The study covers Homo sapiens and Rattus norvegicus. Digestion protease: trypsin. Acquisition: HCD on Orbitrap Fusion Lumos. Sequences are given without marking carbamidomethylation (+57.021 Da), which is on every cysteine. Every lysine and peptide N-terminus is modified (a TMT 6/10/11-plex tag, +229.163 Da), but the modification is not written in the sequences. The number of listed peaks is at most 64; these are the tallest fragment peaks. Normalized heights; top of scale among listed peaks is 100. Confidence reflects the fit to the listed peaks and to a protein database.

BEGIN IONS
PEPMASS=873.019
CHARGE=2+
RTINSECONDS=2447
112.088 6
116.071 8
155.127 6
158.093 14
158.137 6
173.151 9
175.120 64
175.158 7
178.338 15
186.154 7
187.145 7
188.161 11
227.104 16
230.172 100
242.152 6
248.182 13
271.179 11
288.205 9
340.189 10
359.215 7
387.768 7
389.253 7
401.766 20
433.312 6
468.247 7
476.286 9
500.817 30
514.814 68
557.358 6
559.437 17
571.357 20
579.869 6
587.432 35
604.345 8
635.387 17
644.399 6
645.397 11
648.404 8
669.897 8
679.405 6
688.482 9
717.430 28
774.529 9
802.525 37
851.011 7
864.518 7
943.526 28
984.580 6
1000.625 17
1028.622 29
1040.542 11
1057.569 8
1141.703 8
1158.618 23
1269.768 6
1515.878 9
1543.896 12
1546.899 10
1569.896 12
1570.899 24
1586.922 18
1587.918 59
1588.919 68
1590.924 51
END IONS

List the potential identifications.
  KTNPEIQSTLR [99%]

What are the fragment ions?
112.088: imm(R-NH3); 158.093: y1-NH3; 175.120: y1; 227.104: PE internal; 230.172: whole tag; 242.152: IQ internal; 271.179: y2-NH3; 288.205: y2; 340.189: PEI internal; 359.215: y6^2; 389.253: y3; 468.247: PEIQ internal; 476.286: y4; 514.814: b5^2; 559.437: a1; 571.357: b6^2; 587.432: b1; 604.345: y5; 635.387: b7^2; 669.897: b8-H2O^2; 688.482: b2; 717.430: y6; 774.529: a3; 802.525: b3; 864.518: precursor-NH3^2; 943.526: y8; 1000.625: a5; 1028.622: b5; 1040.542: y9-NH3; 1057.569: y9; 1141.703: b6; 1158.618: y10; 1269.768: b7

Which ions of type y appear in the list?
y1, y2, y3, y4, y5, y6, y8, y9 and y10.